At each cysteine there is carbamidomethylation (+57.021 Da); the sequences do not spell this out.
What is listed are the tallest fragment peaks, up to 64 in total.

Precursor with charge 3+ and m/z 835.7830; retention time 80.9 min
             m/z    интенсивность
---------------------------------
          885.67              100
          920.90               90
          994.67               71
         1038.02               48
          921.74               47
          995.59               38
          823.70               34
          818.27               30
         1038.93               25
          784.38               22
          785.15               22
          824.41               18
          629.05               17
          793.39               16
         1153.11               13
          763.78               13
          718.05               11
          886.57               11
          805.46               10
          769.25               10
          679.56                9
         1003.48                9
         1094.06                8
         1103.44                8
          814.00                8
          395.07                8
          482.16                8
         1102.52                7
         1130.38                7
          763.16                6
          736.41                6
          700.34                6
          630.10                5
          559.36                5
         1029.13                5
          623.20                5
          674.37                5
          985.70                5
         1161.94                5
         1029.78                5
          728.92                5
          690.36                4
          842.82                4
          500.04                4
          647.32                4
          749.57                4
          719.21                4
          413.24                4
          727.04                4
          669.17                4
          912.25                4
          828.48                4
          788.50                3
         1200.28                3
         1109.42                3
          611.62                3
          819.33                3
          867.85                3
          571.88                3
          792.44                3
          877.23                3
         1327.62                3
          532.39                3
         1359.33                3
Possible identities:
1) EATESFASDPILYR[+6.0201]PVAVALDTK[+6.0201], probability 99%
Modified residues: a heavy SILAC label on R14 and a heavy SILAC label on K23
Precursor mass error: +2.8 ppm
Cleavages seen: 9 of 22
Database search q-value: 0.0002
Source protein: Pyruvate kinase PKM (Pkm, P52480)
Residues: 93-115
Stretches of unproven order: E1-A2, S8-D9, P10-I11, L12-A19, L20-K23
Ions assigned:
y16++ 885.67
y17++ 920.90
y18++ 994.67
y19++ 1038.02
y14++ 784.38
y21++ 1153.11
y8-NH3 or b8-H2O 805.46
y21+++ 769.25
y12++ 679.56
b19-H2O++ 1003.48
y20-NH3++ or y20-H2O++ 1094.06
y4 482.16
y20++ 1102.52
b7 736.41
b6-H2O 647.32
b4-H2O 413.24

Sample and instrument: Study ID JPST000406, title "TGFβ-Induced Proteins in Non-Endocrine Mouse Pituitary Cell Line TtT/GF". Organism of origin: Mus musculus. Recorded for this sample: strain: TtT/GF; material: cultured cells; silac mix: vehicle (light) and TGFβ (heavy); fraction: fraction 2. The protease used was trypsin. The measurements were made on LTQ Orbitrap. Fragments were measured at unit resolution, so match them within 0.5 m/z.